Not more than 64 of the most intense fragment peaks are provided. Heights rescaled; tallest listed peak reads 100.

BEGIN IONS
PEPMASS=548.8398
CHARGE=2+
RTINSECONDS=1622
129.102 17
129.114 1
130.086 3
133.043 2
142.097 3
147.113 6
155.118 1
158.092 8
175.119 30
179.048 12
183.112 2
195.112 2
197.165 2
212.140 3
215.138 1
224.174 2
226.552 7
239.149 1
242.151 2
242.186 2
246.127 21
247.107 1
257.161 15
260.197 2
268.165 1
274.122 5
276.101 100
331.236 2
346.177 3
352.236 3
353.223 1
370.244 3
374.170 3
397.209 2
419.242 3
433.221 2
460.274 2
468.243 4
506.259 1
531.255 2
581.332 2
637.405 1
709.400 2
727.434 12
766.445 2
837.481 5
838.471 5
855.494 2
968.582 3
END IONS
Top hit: KLQPAVEAIK
Assignment confidence: 0.99
Mods: none; Mass error: -0.1 ppm; Intensity explained: 24%; Bonds covered: 7 of 9; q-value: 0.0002; Protein match: Membrane protein insertase YidC (yidC, A0ABX5QRQ3); Protein's organism: Fervidobacterium changbaicum; Precursor neutral mass: 1095.665 Da
Peak annotations: 129.10 is y1-H2O, 727.43 is y7, 147.11 is y1, 838.47 is y8-NH3, 837.48 is b8, 968.58 is y9, 370.24 is b3, 130.09 is y1-NH3, 352.24 is b3-H2O, 419.24 is b8 2+, 766.45 is b7, 855.49 is y8, 224.17 is b2-H2O, 460.27 is y4, 331.24 is y3, 242.19 is b2, 260.20 is y2, 353.22 is b3-NH3, 637.41 is b6

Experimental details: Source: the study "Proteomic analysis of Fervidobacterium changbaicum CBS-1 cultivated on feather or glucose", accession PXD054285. The sample was obtained from Fervidobacterium changbaicum. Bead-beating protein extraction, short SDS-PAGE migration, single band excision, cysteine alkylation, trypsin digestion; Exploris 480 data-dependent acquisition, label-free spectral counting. Recorded for this sample: strain: CBS-1; genome: CP026721. The sample was digested using trypsin. Data acquired on Orbitrap Exploris 480.